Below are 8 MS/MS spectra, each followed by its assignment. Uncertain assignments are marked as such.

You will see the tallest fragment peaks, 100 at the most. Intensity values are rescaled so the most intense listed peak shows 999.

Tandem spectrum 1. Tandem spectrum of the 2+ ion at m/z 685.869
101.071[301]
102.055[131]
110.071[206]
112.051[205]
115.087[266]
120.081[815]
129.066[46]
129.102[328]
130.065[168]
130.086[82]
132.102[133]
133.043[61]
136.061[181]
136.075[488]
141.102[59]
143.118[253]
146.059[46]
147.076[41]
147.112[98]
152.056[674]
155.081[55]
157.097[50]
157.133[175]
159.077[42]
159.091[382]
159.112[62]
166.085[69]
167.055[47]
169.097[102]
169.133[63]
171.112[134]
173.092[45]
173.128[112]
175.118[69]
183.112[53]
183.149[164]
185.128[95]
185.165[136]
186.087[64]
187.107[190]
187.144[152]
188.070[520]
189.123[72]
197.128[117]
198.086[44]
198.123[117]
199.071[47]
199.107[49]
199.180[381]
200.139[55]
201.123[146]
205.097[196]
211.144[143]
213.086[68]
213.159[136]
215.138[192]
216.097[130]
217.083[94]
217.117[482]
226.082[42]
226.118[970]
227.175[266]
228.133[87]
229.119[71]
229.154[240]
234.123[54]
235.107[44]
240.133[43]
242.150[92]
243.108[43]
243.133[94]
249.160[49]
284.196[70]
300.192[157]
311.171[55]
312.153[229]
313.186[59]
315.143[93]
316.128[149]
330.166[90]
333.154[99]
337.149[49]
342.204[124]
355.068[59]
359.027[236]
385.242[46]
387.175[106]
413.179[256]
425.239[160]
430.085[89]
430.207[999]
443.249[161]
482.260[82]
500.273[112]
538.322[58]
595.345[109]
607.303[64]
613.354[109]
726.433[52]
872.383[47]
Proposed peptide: LLDTIGISQPQW (confidence 0.99)
Matched intensity: 27%
Annotated peaks:
205.097 y1
333.154 y2
430.207 y3
227.175 b2
342.204 b3
443.249 b4
613.354 b6
726.433 b7
315.143 y2-H2O
316.128 y2-NH3
413.179 y3-NH3
425.239 b4-H2O
538.322 b5-H2O
595.345 b6-H2O
199.180 a2
284.196 int IGI
312.153 int LDT-H2O
330.166 int LDT
385.242 int TIGI
101.071 immonium Q
159.091 immonium W

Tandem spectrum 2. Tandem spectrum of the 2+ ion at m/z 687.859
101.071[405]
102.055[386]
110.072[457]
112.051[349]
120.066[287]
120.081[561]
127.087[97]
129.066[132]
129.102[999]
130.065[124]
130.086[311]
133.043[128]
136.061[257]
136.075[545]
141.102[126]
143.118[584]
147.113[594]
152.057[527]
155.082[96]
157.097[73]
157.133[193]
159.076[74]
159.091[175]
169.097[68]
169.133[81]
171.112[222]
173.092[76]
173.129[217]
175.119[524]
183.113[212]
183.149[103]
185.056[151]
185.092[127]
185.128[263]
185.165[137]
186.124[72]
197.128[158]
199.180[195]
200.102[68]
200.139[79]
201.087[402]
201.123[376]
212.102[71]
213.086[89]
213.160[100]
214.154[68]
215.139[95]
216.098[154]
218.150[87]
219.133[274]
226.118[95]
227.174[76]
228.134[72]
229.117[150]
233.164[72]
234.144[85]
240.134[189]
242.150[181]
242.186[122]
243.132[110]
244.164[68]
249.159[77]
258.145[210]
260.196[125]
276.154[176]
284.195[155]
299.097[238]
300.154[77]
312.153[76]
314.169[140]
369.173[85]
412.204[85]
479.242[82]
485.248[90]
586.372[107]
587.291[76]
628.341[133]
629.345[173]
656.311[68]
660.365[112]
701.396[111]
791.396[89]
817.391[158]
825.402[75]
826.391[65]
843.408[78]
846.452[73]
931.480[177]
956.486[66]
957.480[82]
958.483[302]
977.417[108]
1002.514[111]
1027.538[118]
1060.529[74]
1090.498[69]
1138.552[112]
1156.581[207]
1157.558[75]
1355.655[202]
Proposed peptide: EKESLQQLAEVT (confidence 0.99)
Matched intensity: 18%
Annotated peaks:
120.066 y1
219.133 y2
660.365 y6
258.145 b2
843.408 b7
956.486 b8
1027.538 b9
1156.581 b10
628.341 b11++
201.123 y2-H2O
240.134 b2-H2O
369.173 b3-H2O
825.402 b7-H2O
826.391 b7-NH3
1138.552 b10-H2O
102.055 a1
101.071 immonium Q

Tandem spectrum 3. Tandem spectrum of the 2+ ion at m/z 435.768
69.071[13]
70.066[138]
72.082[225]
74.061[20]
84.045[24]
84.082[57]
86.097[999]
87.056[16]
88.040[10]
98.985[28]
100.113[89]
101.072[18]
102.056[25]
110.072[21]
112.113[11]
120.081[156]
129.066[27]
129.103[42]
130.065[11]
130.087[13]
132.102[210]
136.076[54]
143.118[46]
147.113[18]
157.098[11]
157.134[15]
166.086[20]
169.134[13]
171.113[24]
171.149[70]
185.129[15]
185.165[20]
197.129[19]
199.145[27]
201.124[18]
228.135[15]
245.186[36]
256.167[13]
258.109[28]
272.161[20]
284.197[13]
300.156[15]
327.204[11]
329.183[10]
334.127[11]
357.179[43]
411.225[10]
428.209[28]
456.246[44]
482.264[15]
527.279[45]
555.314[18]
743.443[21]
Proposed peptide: not identified

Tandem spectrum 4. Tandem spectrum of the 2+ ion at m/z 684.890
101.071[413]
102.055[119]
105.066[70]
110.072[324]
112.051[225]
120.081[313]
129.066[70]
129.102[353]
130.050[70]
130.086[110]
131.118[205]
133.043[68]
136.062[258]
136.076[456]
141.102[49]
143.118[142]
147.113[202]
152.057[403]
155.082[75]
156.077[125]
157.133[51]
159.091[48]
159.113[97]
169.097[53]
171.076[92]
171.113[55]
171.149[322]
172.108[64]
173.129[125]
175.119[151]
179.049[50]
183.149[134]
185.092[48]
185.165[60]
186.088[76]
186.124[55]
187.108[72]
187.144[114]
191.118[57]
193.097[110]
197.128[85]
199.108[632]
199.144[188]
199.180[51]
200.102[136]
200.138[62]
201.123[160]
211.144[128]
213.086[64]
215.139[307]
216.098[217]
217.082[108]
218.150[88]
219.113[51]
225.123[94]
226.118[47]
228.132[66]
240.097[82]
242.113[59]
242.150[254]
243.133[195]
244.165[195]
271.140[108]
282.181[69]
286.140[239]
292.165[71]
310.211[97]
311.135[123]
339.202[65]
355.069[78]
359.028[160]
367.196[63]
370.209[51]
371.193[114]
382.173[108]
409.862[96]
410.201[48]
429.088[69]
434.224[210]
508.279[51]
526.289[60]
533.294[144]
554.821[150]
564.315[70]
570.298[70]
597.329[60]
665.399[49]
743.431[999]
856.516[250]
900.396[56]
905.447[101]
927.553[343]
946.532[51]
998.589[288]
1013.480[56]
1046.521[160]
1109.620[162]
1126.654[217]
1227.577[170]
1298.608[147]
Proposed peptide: LQ[Deamidated]QAALPIVSEAK (confidence 0.85); or LQQ[Deamidated]AALPIVSEAK (confidence 0.10)
Matched intensity: 37%
Annotated peaks, assuming the first:
147.113 y1
218.150 y2
434.224 y4
533.294 y5
743.431 y7
856.516 y8
927.553 y9
998.589 y10
1126.654 y11
243.133 b2
371.193 b3
129.102 y1-H2O
130.086 y1-NH3
200.138 y2-H2O
201.123 y2-NH3
1109.620 y11-NH3
554.821 y11-H2O++
225.123 b2-H2O
215.139 a2
271.140 int QAA
282.181 int ALP
310.211 int PIV
526.289 int PIVSE
597.329 int PIVSEA
101.071 immonium Q
102.055 immonium E

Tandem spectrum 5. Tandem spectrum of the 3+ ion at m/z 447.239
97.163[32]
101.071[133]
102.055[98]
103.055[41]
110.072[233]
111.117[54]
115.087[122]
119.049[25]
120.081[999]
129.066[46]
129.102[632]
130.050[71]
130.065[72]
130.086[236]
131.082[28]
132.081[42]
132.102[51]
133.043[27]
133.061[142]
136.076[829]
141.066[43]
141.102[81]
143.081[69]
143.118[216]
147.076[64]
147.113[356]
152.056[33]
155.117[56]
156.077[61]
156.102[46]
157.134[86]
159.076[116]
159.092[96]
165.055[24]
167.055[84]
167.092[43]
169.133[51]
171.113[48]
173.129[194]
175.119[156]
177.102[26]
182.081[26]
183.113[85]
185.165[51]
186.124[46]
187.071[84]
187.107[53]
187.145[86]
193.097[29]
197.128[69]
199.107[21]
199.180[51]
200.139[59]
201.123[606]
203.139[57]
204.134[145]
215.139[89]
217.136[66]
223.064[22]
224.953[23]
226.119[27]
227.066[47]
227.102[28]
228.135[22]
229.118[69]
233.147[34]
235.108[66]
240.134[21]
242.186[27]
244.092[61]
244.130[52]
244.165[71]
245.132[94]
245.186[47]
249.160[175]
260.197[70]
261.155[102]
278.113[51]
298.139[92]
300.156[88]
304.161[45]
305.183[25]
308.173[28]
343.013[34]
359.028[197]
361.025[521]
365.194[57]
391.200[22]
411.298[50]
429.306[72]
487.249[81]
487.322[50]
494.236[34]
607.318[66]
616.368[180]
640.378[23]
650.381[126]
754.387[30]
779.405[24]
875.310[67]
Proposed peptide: [Carbamidomethyl]-GIHELFVPENK (confidence 0.45); or GIH[Carbamidomethyl]ELFVPENK (confidence 0.20)
Annotated peaks, assuming the first:
147.113 y1
261.155 y2
131.082 y2++
487.249 y4
244.130 y4++
228.135 b2
365.194 b3
494.236 b4
607.318 b5
304.161 b5++
754.387 b6
129.102 y1-H2O
130.086 y1-NH3
200.139 a2
102.055 immonium E
110.072 immonium H
120.081 immonium F

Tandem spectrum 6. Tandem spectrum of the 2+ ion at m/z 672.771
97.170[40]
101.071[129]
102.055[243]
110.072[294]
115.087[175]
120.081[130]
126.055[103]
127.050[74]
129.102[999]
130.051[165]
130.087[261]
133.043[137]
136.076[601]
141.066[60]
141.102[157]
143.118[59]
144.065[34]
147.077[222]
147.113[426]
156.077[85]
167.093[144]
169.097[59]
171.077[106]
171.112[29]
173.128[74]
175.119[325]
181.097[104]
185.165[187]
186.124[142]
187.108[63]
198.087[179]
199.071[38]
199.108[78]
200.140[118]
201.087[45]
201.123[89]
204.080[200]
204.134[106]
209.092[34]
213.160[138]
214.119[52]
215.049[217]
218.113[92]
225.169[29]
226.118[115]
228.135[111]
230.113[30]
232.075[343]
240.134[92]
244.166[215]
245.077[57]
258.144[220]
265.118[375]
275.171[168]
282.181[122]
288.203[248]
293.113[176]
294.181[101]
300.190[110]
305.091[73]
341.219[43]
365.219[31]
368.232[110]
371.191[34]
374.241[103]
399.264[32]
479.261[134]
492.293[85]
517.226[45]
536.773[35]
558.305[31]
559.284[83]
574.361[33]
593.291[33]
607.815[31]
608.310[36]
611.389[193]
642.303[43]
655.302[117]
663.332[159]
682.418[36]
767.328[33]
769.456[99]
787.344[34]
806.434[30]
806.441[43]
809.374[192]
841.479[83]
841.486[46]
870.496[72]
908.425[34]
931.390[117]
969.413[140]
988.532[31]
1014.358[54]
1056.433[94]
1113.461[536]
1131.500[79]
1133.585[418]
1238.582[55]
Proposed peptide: AC[Carbamidomethyl]GSC[Carbamidomethyl]SNENAFK (confidence 0.99)
Matched intensity: 30%
Annotated peaks:
147.113 y1
294.181 y2
365.219 y3
479.261 y4
608.310 y5
809.374 y7
969.413 y8
1056.433 y9
1113.461 y10
232.075 b2
129.102 y1-H2O
130.087 y1-NH3
204.080 a2
102.055 immonium E
120.081 immonium F
133.043 immonium C(cam)

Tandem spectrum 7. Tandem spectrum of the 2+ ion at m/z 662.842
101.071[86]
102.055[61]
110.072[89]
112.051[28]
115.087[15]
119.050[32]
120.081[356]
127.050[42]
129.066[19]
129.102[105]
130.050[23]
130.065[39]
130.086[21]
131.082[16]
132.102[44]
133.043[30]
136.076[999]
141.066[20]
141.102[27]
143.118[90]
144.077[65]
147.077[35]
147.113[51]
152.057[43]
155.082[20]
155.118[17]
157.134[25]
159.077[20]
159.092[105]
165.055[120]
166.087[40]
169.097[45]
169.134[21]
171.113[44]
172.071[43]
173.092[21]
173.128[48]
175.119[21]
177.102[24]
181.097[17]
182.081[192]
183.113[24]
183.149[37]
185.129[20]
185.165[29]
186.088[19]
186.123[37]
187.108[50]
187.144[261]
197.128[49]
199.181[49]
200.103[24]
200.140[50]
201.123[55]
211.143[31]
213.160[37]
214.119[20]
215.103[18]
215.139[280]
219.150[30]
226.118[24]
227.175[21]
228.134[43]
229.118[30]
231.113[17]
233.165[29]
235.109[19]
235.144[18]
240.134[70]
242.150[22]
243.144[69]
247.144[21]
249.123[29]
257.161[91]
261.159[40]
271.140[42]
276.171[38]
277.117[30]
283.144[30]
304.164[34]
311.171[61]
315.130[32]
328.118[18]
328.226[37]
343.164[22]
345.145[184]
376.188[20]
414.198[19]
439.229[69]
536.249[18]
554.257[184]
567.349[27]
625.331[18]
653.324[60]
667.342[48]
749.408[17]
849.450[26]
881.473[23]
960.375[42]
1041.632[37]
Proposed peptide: TILPAAAQDVYY (confidence 0.99)
Matched intensity: 45%
Annotated peaks:
182.081 y1
345.145 y2
215.139 b2
328.226 b3
567.349 b6
881.473 b9
197.128 b2-H2O
187.144 a2
214.119 int AAA
240.134 int PAA
271.140 int AAQ
311.171 int PAAA
315.130 int AQD
343.164 int QDV
414.198 int AQDV
439.229 int PAAAQ
554.257 int PAAAQD
101.071 immonium Q
136.076 immonium Y

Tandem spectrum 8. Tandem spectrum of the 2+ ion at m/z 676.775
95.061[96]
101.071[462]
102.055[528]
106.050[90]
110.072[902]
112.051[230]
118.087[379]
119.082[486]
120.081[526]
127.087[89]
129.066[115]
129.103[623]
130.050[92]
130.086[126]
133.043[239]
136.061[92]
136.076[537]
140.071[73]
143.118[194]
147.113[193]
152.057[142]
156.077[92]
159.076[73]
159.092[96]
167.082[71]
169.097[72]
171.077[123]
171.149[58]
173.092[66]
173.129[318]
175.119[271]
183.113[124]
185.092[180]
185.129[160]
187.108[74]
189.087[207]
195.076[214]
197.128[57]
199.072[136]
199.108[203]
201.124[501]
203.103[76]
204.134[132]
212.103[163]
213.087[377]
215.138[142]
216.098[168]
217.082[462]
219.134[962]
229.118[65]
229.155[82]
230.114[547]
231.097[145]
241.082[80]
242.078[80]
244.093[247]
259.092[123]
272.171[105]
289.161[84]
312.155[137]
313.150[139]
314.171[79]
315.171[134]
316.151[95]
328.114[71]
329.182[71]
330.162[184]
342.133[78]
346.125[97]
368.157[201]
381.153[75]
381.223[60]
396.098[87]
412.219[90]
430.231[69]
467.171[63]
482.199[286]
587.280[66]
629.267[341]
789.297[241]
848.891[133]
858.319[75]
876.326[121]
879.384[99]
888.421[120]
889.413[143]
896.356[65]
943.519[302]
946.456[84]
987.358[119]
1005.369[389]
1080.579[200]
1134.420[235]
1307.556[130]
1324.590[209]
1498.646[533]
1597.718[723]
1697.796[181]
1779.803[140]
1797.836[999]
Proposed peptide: TEHNFC[Carbamidomethyl]SEETV (confidence 0.99)
Matched intensity: 34%
Annotated peaks:
118.087 y1
219.134 y2
231.097 b2
368.157 b3
482.199 b4
629.267 b5
789.297 b6
876.326 b7
1005.369 b8
1134.420 b9
201.124 y2-H2O
330.162 y3-H2O
213.087 b2-H2O
858.319 b7-H2O
987.358 b8-H2O
203.103 a2
328.114 int SEE-H2O
346.125 int SEE
381.153 int EHN
102.055 immonium E
110.072 immonium H
120.081 immonium F
133.043 immonium C(cam)

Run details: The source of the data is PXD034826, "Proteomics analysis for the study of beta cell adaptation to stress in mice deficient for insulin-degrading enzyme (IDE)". The sample comes from Mus musculus. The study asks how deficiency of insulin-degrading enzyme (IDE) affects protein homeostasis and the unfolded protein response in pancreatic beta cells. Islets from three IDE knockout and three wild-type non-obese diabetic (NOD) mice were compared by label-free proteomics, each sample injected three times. Digestion was done with trypsin. Recorded on timsTOF. Note that fragments of known charge are reported as if singly charged.